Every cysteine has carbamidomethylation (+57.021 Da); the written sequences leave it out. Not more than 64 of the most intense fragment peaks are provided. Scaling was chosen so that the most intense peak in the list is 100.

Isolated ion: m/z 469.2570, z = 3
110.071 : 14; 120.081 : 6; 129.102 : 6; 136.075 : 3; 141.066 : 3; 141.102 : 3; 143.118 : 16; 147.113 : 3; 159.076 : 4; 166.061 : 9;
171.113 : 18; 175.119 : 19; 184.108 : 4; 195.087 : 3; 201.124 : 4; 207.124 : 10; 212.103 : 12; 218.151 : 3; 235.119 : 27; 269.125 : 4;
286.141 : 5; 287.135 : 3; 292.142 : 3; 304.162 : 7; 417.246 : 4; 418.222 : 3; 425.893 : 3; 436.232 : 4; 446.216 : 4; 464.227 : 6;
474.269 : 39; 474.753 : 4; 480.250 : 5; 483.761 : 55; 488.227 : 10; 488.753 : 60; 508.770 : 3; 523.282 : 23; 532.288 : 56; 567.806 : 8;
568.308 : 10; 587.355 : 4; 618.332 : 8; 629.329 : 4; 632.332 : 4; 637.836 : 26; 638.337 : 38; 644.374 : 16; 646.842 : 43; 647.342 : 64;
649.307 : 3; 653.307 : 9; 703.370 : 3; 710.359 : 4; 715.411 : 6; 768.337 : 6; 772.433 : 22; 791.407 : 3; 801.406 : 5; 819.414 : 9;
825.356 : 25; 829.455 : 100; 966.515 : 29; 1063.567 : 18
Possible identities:
- LGTAPHGGAGIGLER (0.99)
PTMs: none | Elemental formula: C60H100N20O19 | Calculated monoisotopic mass: 1404.7474 Da | Error: +1.3 ppm | Matched intensity: 76% | Source protein: aspartate--tRNA ligase (TGME49_202530, S8F9A0) | Species: Toxoplasma gondii | Precursor neutral mass: 1404.749 Da
Matched peaks: H immonium at 110.071, GT-H2O internal at 141.066, a2 at 143.118, GT internal at 159.076, b2 at 171.113, y1 at 175.119, HG internal at 195.087, PH-CO internal at 207.124, PH internal at 235.119, y2-NH3 at 287.135, PHG internal at 292.142, y2 at 304.162, y3 at 417.246, y4 at 474.269, y10-H2O^2 at 474.753, y10^2 at 483.761, y11-H2O^2 at 523.282, y11^2 at 532.288, y12^2 at 567.806, y12^2 13C at 568.308, y5 at 587.355, y13^2 at 618.332, y14-H2O^2 at 637.836, y14-H2O^2 13C at 638.337, y6 at 644.374, y14^2 at 646.842, y14^2 13C at 647.342, y7 at 715.411, y8 at 772.433, b10-H2O at 801.406, b10 at 819.414, y9 at 829.455, y10 at 966.515, y11 at 1063.567

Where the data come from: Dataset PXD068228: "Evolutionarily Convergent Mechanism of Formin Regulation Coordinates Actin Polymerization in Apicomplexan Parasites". The sample analysed here came from Toxoplasma gondii ME49. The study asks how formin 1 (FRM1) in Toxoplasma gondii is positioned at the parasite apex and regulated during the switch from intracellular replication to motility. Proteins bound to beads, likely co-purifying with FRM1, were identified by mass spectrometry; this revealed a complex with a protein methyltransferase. Experimental condition: strain: ME49; extract: in-gel tryptic digest. Digestion enzyme: trypsin. Instrument for these spectra: Orbitrap Eclipse.